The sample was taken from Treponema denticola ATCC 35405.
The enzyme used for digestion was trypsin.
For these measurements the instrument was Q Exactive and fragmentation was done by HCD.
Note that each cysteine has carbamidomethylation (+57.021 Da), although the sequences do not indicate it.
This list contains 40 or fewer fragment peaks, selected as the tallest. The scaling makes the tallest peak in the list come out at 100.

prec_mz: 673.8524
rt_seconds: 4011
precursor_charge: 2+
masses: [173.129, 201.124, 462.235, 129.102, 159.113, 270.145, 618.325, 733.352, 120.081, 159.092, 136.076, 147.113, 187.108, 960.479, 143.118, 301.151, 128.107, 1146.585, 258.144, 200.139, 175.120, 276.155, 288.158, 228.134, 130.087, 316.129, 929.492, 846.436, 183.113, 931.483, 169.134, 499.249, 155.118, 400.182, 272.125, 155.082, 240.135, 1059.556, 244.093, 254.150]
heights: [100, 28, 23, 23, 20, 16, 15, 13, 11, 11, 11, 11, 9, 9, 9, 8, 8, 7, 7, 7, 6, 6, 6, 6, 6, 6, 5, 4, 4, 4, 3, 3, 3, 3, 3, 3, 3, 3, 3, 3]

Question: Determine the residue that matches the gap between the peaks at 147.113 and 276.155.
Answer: Delta = 129.042; match: glutamate (E) (residue mass 129.043).

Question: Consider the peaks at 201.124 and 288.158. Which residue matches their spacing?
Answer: The difference is 87.034, which corresponds to serine (S), residue mass 87.032.

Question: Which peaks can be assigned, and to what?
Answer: 147.11 [y1], 276.16 [y2], 462.24 [y3], 618.33 [y5], 733.35 [y6], 846.44 [y7], 960.48 [y8], 1059.56 [y9], 1146.59 [y10], 201.12 [b2], 288.16 [b3], 129.10 [y1-H2O], 130.09 [y1-NH3], 258.14 [y2-H2O], 183.11 [b2-H2O], 270.15 [b3-H2O], 173.13 [a2], 159.11 [int. VS-CO], 187.11 [int. VS], 200.14 [int. NI-CO], 228.13 [int. NI], 272.13 [int. DGV], 301.15 [int. SVN], 316.13 [int. WE], 400.18 [int. NIDG], 159.09 [imm(W)]

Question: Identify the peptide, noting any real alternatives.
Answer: TVSVNIDGVWEK (confidence 99%)

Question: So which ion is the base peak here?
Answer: Identity of m/z 173.129: a2 - the first 2 residues (TV), charge 1+, minus CO.

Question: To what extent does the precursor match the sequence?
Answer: We calculate m/z 673.8512, so the error is +1.8 ppm.